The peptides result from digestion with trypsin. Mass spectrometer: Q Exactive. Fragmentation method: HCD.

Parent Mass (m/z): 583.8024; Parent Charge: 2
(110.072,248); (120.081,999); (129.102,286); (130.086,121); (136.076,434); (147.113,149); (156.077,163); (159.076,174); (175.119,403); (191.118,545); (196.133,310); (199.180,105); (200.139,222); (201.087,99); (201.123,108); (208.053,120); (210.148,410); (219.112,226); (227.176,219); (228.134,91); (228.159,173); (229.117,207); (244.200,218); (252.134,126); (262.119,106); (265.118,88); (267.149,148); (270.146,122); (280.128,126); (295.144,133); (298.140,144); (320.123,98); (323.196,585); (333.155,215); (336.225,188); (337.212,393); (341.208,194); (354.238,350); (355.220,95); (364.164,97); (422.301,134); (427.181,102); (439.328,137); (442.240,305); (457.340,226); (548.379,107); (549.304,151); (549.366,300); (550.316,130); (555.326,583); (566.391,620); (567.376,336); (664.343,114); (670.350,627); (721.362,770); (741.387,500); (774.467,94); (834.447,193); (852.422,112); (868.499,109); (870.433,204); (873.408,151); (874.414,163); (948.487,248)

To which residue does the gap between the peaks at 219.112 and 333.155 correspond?
The peaks are 114.043 apart, matching asparagine (N) with residue mass 114.043.

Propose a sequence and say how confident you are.
1) AFNIGDFVQR - 99%

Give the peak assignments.
ion	m/z
imm. F	120.081
y1	175.119
a2	191.118
b2	219.112
internal-GDF	320.123
b3	333.155
y5	664.343
y6	721.362
y7	834.447
y8	948.487

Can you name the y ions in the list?
y1, y5, y6, y7 and y8.

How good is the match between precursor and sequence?
Calc. m/z 583.8013, error +1.9 ppm.